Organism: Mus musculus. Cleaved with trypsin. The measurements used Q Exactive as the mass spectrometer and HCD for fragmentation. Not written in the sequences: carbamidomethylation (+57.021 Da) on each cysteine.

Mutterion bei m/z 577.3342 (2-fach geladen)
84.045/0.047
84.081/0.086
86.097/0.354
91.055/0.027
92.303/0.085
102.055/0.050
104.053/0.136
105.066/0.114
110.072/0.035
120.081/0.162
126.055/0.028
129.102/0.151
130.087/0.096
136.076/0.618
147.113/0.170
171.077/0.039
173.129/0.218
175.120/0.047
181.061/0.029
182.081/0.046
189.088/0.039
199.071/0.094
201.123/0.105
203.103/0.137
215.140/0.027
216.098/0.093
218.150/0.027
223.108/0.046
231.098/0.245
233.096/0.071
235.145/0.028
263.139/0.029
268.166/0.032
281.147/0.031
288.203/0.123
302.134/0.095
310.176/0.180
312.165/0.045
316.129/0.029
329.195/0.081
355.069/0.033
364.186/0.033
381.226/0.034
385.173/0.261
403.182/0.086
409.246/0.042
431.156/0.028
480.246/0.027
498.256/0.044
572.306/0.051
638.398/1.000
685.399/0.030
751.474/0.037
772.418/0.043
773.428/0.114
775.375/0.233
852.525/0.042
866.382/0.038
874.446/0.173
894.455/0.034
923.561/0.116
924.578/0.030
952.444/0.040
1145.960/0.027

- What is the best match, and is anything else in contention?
  TEATIPLVPGR (very high, 99%)

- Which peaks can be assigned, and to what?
  y1 = 175.120; y3 = 329.195; y6 = 638.398; y7 = 751.474; y8 = 852.525; y9 = 923.561; b2 = 231.098; b3 = 302.134; b4 = 403.182; y3-NH3 = 312.165; b4-H2O = 385.173; b5-H2O = 498.256; a2 = 203.103; Imm-E-H2O = 84.045; Imm-L/I = 86.097; Imm-E = 102.055

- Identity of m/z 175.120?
  m/z 175.120 = y1; the last residue (R), charge 1+.

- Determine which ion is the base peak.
  Peak m/z 638.398 -> y6: the last 6 residues (PLVPGR), charge 1+.